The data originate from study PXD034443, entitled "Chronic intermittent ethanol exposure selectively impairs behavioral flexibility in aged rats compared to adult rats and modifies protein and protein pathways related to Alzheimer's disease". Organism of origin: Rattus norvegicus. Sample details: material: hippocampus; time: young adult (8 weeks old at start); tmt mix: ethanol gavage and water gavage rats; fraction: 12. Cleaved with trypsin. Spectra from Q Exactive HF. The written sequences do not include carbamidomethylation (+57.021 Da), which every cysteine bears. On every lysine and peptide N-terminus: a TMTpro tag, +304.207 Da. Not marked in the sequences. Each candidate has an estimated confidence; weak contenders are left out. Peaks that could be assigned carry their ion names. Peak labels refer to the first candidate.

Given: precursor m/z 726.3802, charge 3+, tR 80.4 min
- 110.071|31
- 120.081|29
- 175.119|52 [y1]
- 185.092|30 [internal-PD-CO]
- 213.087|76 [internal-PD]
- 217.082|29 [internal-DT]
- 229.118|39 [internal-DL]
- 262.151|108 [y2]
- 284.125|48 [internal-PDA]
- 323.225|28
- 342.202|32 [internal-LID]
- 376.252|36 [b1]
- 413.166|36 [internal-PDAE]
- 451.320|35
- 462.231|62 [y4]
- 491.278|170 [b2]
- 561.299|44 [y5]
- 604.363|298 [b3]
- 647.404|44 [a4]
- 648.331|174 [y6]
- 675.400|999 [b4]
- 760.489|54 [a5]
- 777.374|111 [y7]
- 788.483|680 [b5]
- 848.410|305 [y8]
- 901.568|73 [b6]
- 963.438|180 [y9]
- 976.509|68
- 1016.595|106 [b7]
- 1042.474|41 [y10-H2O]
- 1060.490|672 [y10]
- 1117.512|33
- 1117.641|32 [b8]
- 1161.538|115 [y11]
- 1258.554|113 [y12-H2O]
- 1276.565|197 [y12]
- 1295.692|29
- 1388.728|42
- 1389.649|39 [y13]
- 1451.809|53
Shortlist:
#1 ADLALIDTPDAESVAESR, 0.99
Modifications: only the fixed ones
Chemical formula: C86[13C]7H154N22[15N]2O35
Monoisotopic mass: 2176.1184 Da
Cleavages seen: 16 of 17
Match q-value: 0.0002
Organism: Rattus norvegicus
Measured neutral mass: 2176.119 Da